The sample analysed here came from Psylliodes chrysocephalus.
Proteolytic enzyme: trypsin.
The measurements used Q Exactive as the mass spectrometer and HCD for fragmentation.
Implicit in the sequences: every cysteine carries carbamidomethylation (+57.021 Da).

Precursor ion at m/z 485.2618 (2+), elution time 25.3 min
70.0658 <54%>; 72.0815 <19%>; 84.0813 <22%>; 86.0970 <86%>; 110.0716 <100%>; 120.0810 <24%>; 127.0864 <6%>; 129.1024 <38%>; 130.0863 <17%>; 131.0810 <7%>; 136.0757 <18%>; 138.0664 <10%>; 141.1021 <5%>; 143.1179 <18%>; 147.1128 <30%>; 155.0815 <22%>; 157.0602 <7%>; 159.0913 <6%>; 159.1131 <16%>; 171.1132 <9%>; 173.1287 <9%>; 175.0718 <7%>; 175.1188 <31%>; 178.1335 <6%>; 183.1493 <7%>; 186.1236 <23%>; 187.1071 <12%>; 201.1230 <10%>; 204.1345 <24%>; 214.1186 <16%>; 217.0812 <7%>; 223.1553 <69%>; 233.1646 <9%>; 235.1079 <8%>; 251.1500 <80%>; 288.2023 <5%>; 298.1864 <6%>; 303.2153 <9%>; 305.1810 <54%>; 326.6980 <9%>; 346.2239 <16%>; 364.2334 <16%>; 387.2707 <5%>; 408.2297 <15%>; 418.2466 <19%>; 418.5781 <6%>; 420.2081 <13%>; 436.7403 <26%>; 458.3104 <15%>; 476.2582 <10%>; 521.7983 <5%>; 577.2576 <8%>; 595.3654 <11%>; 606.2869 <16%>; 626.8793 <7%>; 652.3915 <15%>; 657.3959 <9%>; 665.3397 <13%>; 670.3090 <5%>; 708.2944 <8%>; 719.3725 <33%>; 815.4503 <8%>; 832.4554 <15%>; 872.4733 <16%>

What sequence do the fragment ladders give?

The precursor has m/z 485.2618 and charge 2+, which gives a neutral mass of 968.509 Da.

The y ladder begins at 19.018 (water plus a proton) and is read from the C-terminus:
y1 147.1128: +128.0950 = K
y2 204.1345: +57.0217 = G
y3 305.1810: +101.0465 = T
y4 420.2081: +115.0271 = D
y5 606.2869: +186.0788 = W
y6 719.3725: +113.0856 = L/I
y7 832.4554: +113.0829 = L/I
From the last y ion up to MH+: 137.06 = H

b ions in order from the N-terminus, measured from a proton (1.007):
b2 251.1500: +250.1427 = a gap (could be H + L/I, in either order)
b3 364.2334: +113.0834 = L/I
b5 665.3397: +301.1063 = a gap (could be D + W, in either order)
Whole peptide (MH+, less water) minus the last b ion: 286.17 = unidentified residues

The match is HLIWDTGK (calculated mass 968.508 Da). Caveat: nothing in these steps tells L from I.

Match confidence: near certain
Assigned peaks:
- 84.0813: Imm-K-NH3
- 86.0970: Imm-L/I
- 110.0716: Imm-H
- 129.1024: y1-H2O
- 130.0863: y1-NH3
- 147.1128: y1
- 159.0913: Imm-W
- 186.1236: y2-H2O
- 187.1071: y2-NH3
- 204.1345: y2
- 217.0812: int(DT)
- 223.1553: a2
- 251.1500: b2
- 305.1810: y3
- 346.2239: b3-H2O
- 364.2334: b3
- 420.2081: y4
- 476.2582: prec-H2O++
- 606.2869: y5
- 665.3397: b5
- 719.3725: y6
- 832.4554: y7